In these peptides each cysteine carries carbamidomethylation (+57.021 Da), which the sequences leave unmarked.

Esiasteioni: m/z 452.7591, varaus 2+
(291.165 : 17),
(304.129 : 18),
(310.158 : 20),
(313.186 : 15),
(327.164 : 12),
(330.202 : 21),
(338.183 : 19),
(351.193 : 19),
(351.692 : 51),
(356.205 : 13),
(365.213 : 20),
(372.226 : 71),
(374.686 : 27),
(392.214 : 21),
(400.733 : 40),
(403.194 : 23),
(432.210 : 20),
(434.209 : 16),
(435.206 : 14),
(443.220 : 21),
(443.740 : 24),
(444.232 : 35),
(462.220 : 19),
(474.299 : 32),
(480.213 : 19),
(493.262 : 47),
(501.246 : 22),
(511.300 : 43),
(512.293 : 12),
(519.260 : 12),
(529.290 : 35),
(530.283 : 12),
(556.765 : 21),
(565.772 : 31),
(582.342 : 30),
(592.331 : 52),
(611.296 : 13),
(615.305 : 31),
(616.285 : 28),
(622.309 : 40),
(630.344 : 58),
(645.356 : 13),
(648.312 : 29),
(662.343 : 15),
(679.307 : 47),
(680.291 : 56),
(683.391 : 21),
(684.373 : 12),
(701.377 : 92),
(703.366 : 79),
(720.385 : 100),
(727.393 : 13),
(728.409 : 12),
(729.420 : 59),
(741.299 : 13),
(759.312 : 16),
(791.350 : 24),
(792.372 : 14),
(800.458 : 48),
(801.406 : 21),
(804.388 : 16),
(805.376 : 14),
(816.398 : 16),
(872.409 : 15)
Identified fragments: 291.165 [y3 +GSK] | 392.214 [y4 +T] | 493.262 [y5 +T] | 592.331 [y6 +V] | 720.385 [y7 +Q] | 313.186 [b3 +AIQ] | 703.366 [y7-NH3] | 351.692 [y7-H2O²⁺]
Hits:
* AIQVTTGSK (prob. 99%)
Elemental formula: C38H69N11O14; Calculated monoisotopic mass: 903.5025 Da; Share of listed intensity explained: 21%; Bond coverage: 5 of 8; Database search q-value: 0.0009

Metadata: Cleavage enzyme: trypsin. Acquisition: HCD on Orbitrap Exploris 480.